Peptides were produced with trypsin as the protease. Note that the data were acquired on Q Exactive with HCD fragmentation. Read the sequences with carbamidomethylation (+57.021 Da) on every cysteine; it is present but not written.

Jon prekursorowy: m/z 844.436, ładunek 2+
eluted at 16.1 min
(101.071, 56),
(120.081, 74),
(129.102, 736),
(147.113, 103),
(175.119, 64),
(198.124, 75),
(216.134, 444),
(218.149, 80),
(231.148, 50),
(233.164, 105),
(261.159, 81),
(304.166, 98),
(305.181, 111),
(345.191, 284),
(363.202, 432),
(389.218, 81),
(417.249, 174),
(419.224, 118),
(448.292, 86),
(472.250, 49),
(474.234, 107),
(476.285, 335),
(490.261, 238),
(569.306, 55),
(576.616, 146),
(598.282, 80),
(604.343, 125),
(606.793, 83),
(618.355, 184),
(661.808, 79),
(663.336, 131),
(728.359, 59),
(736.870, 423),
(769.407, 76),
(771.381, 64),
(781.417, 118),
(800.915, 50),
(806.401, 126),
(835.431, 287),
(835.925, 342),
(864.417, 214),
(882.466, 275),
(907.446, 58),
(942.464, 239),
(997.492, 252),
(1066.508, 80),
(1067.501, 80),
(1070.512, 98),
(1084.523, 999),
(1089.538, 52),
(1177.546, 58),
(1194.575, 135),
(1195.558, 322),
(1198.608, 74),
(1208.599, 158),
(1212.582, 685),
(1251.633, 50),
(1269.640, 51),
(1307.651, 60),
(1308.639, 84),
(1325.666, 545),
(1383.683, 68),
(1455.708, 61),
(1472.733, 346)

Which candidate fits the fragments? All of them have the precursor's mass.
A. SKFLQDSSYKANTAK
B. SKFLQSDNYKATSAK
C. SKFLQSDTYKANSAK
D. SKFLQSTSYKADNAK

It is C, SKFLQSDTYKANSAK. Per candidate, the matched b and y ions number 17 for A, 20 for B, 28 for C and 16 for D.

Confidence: 0.99
Annotation:
* 101.071 = immonium Q
* 120.081 = immonium F
* 129.102 = y1-H2O
* 147.113 = y1
* 198.124 = b2-H2O
* 216.134 = b2
* 218.149 = y2
* 233.164 = FL-CO internal
* 261.159 = FL internal
* 305.181 = y3
* 345.191 = b3-H2O
* 363.202 = b3
* 389.218 = FLQ internal
* 419.224 = y4
* 448.292 = a4
* 472.250 = y5-H2O
* 476.285 = b4
* 490.261 = y5
* 598.282 = y11-NH3 2+
* 604.343 = b5
* 606.793 = y11 2+
* 618.355 = y6
* 663.336 = y12 2+
* 728.359 = y13-NH3 2+
* 736.870 = y13 2+
* 771.381 = b14 2+
* 781.417 = y7
* 800.915 = y14 2+
* 806.401 = b7
* 835.431 = prec-H2O 2+
* 835.925 = prec-NH3 2+
* 882.466 = y8
* 907.446 = b8
* 997.492 = y9
* 1066.508 = y10-H2O
* 1067.501 = y10-NH3
* 1070.512 = b9
* 1084.523 = y10
* 1194.575 = y11-H2O
* 1195.558 = y11-NH3
* 1198.608 = b10
* 1212.582 = y11
* 1251.633 = b11-H2O
* 1269.640 = b11
* 1307.651 = y12-H2O
* 1308.639 = y12-NH3
* 1325.666 = y12
* 1383.683 = b12
* 1455.708 = y13-NH3
* 1472.733 = y13